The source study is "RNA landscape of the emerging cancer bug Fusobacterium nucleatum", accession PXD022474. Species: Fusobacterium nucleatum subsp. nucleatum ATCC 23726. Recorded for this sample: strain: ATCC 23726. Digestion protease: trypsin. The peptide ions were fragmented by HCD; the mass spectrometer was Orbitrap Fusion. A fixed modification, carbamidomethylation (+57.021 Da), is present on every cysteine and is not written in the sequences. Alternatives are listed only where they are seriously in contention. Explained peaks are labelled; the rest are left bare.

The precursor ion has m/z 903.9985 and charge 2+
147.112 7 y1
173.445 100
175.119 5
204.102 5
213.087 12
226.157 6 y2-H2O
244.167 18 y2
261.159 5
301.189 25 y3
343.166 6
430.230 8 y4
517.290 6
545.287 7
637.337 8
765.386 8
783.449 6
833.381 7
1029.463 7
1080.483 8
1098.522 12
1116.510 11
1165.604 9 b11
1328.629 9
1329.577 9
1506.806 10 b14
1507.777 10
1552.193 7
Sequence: WQAAGRLPDAVIVEGPK (0.90)
PTMs: none
Molecular formula: C82H131N23O23
Monoisotopic mass: 1805.9788 Da
Error: +2.0 ppm
Share of listed intensity explained: 25%
Cleavages seen: 5 of 16
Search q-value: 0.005
From protein: Oxidoreductase, 2-nitropropane dioxygenase family protein (HMPREF0397_0307, D5RAS2)
Location: 160-176
Protein's organism: Fusobacterium nucleatum
Precursor neutral mass: 1805.982 Da